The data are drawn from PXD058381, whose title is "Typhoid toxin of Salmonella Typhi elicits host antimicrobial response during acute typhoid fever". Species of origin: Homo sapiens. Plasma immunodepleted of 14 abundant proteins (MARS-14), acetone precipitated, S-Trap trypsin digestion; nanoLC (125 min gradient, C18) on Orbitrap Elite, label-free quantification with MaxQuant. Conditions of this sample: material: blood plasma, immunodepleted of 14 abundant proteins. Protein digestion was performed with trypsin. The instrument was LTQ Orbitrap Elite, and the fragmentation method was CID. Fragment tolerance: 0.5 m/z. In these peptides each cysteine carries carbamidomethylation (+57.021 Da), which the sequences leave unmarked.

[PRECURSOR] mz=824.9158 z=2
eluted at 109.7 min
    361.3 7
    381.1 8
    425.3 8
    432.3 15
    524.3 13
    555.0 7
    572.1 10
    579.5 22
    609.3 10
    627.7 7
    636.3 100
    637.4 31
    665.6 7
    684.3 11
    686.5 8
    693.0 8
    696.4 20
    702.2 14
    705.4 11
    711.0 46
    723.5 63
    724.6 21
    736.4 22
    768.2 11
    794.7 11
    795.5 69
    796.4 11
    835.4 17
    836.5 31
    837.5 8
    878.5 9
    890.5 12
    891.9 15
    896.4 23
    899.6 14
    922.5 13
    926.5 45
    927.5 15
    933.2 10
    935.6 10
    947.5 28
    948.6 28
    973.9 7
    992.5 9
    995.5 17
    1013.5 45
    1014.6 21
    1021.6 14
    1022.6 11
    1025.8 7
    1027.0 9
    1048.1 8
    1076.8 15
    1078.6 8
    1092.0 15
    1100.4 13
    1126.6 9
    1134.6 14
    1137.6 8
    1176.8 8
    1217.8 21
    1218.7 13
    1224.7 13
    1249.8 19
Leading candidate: [+27.9949]-SLPVSDSVLSGFEQR (confidence 0.85)
Modified residues: formylation on the N-terminus
Theoretical neutral mass: 1647.8104 Da
Intensity explained: 59%
Bond coverage: 9 of 14
Protein match: Complement component C8 gamma chain (C8G, P07360)
Position in protein: 154-168
Species: Homo sapiens
Order not shown by the fragments: S1-L2, P3-V4, D6-S7, E13-R15
Labelled peaks:
    361.3 7 <?>
    381.1 8 <?>
    425.3 8 <b4>
    432.3 15 <y3>
    524.3 13 <?>
    555.0 7 <?>
    572.1 10 <?>
    579.5 22 <y4>
    609.3 10 <b6-H2O>
    627.7 7 <?>
    636.3 100 <y5>
    637.4 31 <y5+i>
    665.6 7 <?>
    684.3 11 <?>
    686.5 8 <a7>
    693.0 8 <?>
    696.4 20 <b7-H2O>
    702.2 14 <?>
    705.4 11 <y6-H2O>
    711.0 46 <y13^2>
    723.5 63 <y6>
    724.6 21 <y6+i>
    736.4 22 <?>
    768.2 11 <?>
    794.7 11 <?>
    795.5 69 <b8-H2O>
    796.4 11 <b8-H2O+i>
    835.4 17 <?>
    836.5 31 <y7>
    837.5 8 <y7+i>
    878.5 9 <?>
    890.5 12 <?>
    891.9 15 <?>
    896.4 23 <?>
    899.6 14 <?>
    922.5 13 <?>
    926.5 45 <b9>
    927.5 15 <b9+i>
    933.2 10 <?>
    935.6 10 <y8>
    947.5 28 <?>
    948.6 28 <?>
    973.9 7 <?>
    992.5 9 <?>
    995.5 17 <b10-H2O>
    1013.5 45 <b10>
    1014.6 21 <b10+i>
    1021.6 14 <?>
    1022.6 11 <?>
    1025.8 7 <?>
    1027.0 9 <?>
    1048.1 8 <?>
    1076.8 15 <?>
    1078.6 8 <?>
    1092.0 15 <?>
    1100.4 13 <?>
    1126.6 9 <?>
    1134.6 14 <?>
    1137.6 8 <y10>
    1176.8 8 <?>
    1217.8 21 <b12>
    1218.7 13 <b12+i>
    1224.7 13 <y11>
    1249.8 19 <?>